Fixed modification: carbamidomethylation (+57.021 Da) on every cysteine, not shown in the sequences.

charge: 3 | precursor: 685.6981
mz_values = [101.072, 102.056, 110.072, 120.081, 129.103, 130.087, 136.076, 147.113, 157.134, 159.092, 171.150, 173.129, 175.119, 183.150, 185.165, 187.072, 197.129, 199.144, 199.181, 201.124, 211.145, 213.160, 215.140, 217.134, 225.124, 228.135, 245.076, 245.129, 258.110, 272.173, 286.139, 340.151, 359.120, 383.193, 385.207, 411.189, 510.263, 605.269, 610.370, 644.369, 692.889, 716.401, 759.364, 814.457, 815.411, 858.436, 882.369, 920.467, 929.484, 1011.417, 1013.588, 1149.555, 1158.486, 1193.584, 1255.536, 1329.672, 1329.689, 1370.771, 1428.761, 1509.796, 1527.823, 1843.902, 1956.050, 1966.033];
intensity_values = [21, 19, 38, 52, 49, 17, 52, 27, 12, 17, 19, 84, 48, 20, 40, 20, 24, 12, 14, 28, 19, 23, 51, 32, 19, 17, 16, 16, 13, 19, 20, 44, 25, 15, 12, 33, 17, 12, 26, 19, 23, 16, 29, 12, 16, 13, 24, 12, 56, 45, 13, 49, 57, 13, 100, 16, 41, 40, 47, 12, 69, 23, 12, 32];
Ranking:
1. ELDAVVVTCETAKLELHK (uncertain)
Fragment ions: [(102.056, "a1"), (110.072, "H immonium"), (129.103, "y1-H2O"), (130.087, "y1-NH3"), (147.113, "y1"), (215.140, "a2"), (225.124, "b2-H2O"), (286.139, "DAV internal"), (340.151, "b3-H2O"), (385.207, "DAVV internal"), (411.189, "b4-H2O"), (510.263, "b5-H2O"), (1329.689, "y11"), (1428.761, "y12"), (1509.796, "y13-H2O"), (1527.823, "y13")]

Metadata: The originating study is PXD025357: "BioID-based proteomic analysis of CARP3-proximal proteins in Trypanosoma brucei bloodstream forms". The material is from Trypanosoma brucei. Enzyme: trypsin. Analysis was carried out on Q Exactive. Note that fragments of known charge are reported as if singly charged.